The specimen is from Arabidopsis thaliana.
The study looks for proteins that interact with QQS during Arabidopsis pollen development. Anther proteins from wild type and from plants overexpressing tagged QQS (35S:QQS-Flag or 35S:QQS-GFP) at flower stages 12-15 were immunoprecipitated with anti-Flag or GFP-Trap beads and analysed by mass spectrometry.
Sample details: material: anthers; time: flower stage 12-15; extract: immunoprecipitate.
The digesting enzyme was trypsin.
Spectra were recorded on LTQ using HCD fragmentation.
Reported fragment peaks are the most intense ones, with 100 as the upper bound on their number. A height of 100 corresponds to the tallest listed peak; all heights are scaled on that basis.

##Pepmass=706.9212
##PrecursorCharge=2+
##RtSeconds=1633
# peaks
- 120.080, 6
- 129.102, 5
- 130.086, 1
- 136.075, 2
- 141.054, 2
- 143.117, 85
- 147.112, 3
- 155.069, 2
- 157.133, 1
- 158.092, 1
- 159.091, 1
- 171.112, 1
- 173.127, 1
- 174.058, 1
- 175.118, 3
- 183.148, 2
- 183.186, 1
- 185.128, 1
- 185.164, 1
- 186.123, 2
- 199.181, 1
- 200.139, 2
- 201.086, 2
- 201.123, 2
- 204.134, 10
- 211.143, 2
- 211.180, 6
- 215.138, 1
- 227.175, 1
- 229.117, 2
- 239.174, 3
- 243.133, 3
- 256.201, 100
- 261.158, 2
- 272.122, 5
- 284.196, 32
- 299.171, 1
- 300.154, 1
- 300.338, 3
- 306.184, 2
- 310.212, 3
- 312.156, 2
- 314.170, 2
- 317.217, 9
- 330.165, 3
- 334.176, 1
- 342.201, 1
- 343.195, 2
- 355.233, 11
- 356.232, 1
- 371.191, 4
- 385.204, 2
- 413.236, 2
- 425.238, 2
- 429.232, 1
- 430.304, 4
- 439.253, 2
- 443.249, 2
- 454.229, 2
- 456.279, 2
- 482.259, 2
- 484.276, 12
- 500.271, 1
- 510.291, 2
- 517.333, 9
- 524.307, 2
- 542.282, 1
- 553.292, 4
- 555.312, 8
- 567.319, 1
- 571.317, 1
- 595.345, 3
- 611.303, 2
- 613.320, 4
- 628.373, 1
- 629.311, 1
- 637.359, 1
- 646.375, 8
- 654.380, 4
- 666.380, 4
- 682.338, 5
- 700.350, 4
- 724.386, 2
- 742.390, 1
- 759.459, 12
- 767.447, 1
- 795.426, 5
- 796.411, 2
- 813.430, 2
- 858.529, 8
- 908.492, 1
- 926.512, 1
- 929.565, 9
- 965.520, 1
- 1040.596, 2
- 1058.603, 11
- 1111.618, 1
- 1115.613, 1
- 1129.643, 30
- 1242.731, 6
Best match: (cam)-LLAEAVLESIIGK - 85% or something unlisted - 15%
Modifications: carbamidomethylation on the N-terminus | Intensity explained: 78% | Bonds covered: 12 of 12 | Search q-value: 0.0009 | Residues the ladder does not order: none
Peak assignments: 129.102 = y1-H2O | 130.086 = y1-NH3 | 143.117 = a1 | 147.112 = y1 | 157.133 = internal LA-CO | 171.112 = b1 | 173.127 = internal SI-CO | 185.128 = internal LA | 186.123 = y2-H2O | 199.181 = internal II-CO | 201.086 = internal AE | 201.123 = internal SI | 204.134 = y2 | 215.138 = internal LE-CO | 227.175 = internal II | 243.133 = internal LE | 256.201 = a2 | 272.122 = internal AEA | 284.196 = b2 | 300.154 = internal EAV | 312.156 = internal LES-H2O | 314.170 = internal LAE | 317.217 = y3 | 330.165 = internal LES | 342.201 = internal VLE | 355.233 = b3 | 371.191 = internal AEAV | 413.236 = internal EAVL | 429.232 = internal VLES | 430.304 = y4 | 443.249 = internal LESI | 456.279 = y9-H2O++ | 484.276 = b4 | 517.333 = y5 | 555.312 = b5 | 646.375 = y6 | 654.380 = b6 | 759.459 = y7 | 858.529 = y8 | 929.565 = y9 | 965.520 = b9-H2O | 1040.596 = y10-H2O | 1058.603 = y10 | 1129.643 = y11 | 1242.731 = y12